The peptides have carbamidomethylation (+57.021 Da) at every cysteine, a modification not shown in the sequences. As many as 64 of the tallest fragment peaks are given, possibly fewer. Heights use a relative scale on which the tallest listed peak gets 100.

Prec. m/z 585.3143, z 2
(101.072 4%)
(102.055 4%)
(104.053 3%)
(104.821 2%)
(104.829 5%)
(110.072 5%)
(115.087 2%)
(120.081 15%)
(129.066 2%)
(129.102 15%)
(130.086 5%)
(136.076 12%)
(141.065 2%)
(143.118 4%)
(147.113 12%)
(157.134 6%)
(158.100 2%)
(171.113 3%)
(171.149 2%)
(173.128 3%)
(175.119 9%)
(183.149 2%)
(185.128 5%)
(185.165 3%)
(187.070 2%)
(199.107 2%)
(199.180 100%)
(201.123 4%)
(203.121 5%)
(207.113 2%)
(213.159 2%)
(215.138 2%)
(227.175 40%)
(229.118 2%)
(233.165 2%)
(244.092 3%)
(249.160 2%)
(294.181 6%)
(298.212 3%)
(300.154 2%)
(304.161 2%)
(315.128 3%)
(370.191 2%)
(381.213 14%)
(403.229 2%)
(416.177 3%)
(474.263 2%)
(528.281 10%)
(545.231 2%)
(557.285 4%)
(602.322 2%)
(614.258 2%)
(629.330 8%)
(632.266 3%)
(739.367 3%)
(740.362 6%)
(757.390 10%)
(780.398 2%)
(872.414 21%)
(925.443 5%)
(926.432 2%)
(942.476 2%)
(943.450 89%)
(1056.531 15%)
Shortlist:
  LLADQTFSFK [firm]
Modified residues: none | Chemical formula: C55H84N12O16 | Theoretical neutral mass: 1168.6128 Da | Precursor mass error: +1.0 ppm | Matched intensity: 78% | Cleavages seen: 9 of 9 | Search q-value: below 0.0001 | Protein match: AAA+ ATPase domain-containing protein (Mp_4g17880, A0AAF6BB02) | Precursor neutral mass: 1168.614 Da | Residues the ladder does not order: none
Ions assigned:
147.113 y1
294.181 y2
381.213 y3
528.281 y4
629.330 y5
757.390 y6
872.414 y7
943.450 y8
1056.531 y9
227.175 b2
298.212 b3
129.102 y1-H2O
130.086 y1-NH3
740.362 y6-NH3
370.191 y6-H2O^2
925.443 y8-H2O
926.432 y8-NH3
199.180 a2
157.134 int(LA-CO)
185.128 int(LA)
187.070 int(AD)
244.092 int(DQ)
300.154 int(LAD)
315.128 int(ADQ)
416.177 int(ADQT)
101.072 imm. Q
120.081 imm. F

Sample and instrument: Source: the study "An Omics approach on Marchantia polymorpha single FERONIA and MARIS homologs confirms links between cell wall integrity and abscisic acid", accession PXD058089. The sample material stems from Marchantia polymorpha. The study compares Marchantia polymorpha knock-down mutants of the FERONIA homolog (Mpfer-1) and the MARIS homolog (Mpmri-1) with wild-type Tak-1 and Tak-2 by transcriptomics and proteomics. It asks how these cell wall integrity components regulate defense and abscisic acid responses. The sample: run type: fraction series; material: thallus with rhizoids; pooled conditions: Tak-1, Tak-2, Mpfer-1, Mpmri-1; extract: strong cation exchange fractionation; fraction: SCX fraction 8. Proteolysis was carried out with trypsin. The measurements used Q Exactive Plus as the mass spectrometer and HCD for fragmentation.